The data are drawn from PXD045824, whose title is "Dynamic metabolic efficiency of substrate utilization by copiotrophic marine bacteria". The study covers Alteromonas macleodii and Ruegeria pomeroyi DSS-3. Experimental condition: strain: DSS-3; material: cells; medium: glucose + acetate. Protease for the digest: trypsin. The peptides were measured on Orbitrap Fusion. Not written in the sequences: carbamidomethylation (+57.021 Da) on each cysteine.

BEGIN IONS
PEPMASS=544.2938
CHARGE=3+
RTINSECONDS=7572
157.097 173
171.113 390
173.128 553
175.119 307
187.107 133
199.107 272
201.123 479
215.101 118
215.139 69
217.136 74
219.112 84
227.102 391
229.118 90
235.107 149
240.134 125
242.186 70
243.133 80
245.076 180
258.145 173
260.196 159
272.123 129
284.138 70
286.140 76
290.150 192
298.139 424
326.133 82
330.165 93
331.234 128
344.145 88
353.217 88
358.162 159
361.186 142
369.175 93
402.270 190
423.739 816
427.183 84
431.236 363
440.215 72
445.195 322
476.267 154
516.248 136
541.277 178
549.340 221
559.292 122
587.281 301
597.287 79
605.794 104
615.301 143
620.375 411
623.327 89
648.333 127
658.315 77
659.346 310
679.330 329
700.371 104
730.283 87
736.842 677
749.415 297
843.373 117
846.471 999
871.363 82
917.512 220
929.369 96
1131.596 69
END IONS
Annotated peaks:
  171.113 b2+
  240.134 b3-H2O+
  242.186 y2-H2O+
  258.145 b3+
  260.196 y2+
  286.140 internal-DVA
  290.150 internal-AFA
  298.139 internal-APE
  326.133 internal-EDV-H2O
  330.165 internal-SLE
  331.234 y3+
  344.145 internal-EDV
  353.217 b4-H2O+
  358.162 internal-LED
  361.186 internal-AFAA
  369.175 internal-APEA
  402.270 y4+
  423.739 y8++
  445.195 internal-SLED
  516.248 internal-PEAFA
  549.340 y5+
  587.281 internal-PEAFAA
  597.287 b6-H2O+
  615.301 b6+
  620.375 y6+
  749.415 y7+
  846.471 y8+
  917.512 y9+
  1131.596 y11+
First choice: GISLEDVAPEAFAALK
P(correct): 99%
Not ruled out: -
Modified residues: none
Calculated monoisotopic mass: 1629.8614 Da
Intensity explained: 51%
Bond coverage: 12 of 15
Protein: Pyruvate, phosphate dikinase (ppdK, Q5LTQ4)
Position in protein: 262-277
Stretches of unproven order: G1-I2, L4-E5, L15-K16